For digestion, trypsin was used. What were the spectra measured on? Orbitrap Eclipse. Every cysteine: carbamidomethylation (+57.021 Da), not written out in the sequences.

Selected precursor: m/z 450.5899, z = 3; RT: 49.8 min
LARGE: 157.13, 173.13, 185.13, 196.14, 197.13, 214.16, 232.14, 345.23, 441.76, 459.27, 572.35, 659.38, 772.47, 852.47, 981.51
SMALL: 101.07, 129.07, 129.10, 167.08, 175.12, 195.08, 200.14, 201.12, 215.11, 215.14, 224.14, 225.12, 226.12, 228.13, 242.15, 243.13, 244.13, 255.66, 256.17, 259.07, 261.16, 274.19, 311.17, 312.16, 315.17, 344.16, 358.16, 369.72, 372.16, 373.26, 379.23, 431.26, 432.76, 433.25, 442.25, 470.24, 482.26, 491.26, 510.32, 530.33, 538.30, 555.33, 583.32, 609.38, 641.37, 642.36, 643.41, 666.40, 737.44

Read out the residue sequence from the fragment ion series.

Since the precursor at m/z 450.5899 has charge 3+, its neutral mass is 1348.748 Da.

y ladder (C-terminus first), start = water + proton (19.018):
y1 175.12: +156.10 = R
y2 274.19: +99.07 = V
y3 373.26: +99.07 = V
y4 510.32: +137.06 = H
y5 609.38: +99.06 = V
y6 666.40: +57.02 = G
y7 737.44: +71.04 = A
y8 852.47: +115.03 = D
y9 981.51: +129.04 = E
End of the y ladder to MH+: 368.25 = an open gap

Take a proton (1.007) as the start and read the b series from the N-terminus:
b2 185.13: +184.12 = a gap that could be A + L/I
b3 256.17: +71.04 = A

Between the cleavages of b 256.17 and y 981.51, by the precursor mass: 113.08 = L/I

These singly charged ions give only part of the sequence: <184.12>ALEDAGVHVVR. I and L are not distinguished.

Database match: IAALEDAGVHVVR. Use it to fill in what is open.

IA accounts for the 184.12 gap (calc. 184.121).
Whole peptide: calculated 1348.746 Da, measured 1348.748.

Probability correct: 0.99
Peak annotations:
m/z 175.12: y1
m/z 274.19: y2
m/z 373.26: y3
m/z 510.32: y4
m/z 255.66: y4^2
m/z 609.38: y5
m/z 666.40: y6
m/z 737.44: y7
m/z 852.47: y8
m/z 981.51: y9
m/z 491.26: y9^2
m/z 583.32: y11^2
m/z 185.13: b2
m/z 256.17: b3
m/z 482.26: y9-H2O^2
m/z 157.13: a2
Likely interfering peptide: QLSLNLGR (2+), giving y2 232.14, b2 242.15, y3 345.23, y4 459.27, y5 572.35, y6 659.38, y7 772.47